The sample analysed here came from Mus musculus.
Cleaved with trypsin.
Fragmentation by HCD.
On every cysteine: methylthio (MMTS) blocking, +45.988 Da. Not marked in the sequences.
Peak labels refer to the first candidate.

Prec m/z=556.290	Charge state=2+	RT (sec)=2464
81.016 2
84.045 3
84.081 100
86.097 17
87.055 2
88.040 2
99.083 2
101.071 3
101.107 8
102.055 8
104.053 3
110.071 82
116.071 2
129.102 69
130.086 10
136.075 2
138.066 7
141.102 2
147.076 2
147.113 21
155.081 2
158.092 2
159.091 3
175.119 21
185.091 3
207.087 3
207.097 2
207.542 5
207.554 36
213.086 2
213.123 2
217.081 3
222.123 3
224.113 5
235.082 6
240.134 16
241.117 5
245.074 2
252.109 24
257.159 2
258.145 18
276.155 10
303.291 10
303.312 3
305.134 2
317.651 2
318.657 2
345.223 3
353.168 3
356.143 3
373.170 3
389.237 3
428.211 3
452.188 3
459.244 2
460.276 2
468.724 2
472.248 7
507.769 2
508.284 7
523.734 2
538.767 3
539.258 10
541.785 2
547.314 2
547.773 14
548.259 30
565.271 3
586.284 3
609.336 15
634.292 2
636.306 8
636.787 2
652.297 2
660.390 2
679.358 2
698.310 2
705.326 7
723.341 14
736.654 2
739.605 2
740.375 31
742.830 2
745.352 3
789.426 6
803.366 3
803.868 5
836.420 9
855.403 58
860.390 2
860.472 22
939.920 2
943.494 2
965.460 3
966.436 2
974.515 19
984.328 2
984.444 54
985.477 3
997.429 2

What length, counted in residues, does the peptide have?
Residue count: 10.

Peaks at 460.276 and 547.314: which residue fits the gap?
Observed difference: 87.038. Matching residue: serine (S). Residue mass: 87.032.

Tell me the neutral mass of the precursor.
With 1.00728 as the proton mass, (m/z − 1.00728) × 2 = 1110.565 Da.

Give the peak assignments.
m/z 84.05: imm. E-H2O
m/z 84.08: imm. K-NH3
m/z 86.10: imm. L/I
m/z 87.06: imm. N
m/z 101.11: imm. K
m/z 102.06: imm. E
m/z 110.07: imm. H
m/z 129.10: y1-H2O
m/z 130.09: y1-NH3
m/z 147.11: y1
m/z 224.11: a2
m/z 235.08: b2-NH3
m/z 252.11: b2
m/z 258.15: y2-H2O
m/z 276.16: y2
m/z 305.13: b3-H2O
m/z 317.65: b6-H2O 2+
m/z 353.17: b7-H2O 2+
m/z 389.24: y3
m/z 428.21: int NAEI
m/z 452.19: b4
m/z 460.28: y4
m/z 547.31: y5
m/z 547.77: precursor-NH3 2+
m/z 565.27: b5
m/z 634.29: b6-H2O
m/z 652.30: b6
m/z 660.39: y6
m/z 705.33: b7-H2O
m/z 723.34: b7
m/z 789.43: y7
m/z 836.42: b8
m/z 860.47: y8
m/z 965.46: b9
m/z 974.52: y9

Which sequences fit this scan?
HNAEISALEK
Estimated confidence: 99%
Looks chimeric with: KEDMTYAVR, 2+, precursor 556.77. Ions: y1 175.12, y3 345.22, b3 373.17, y4 508.28, y5 609.34, y6 740.38, y7 855.40, y8 984.44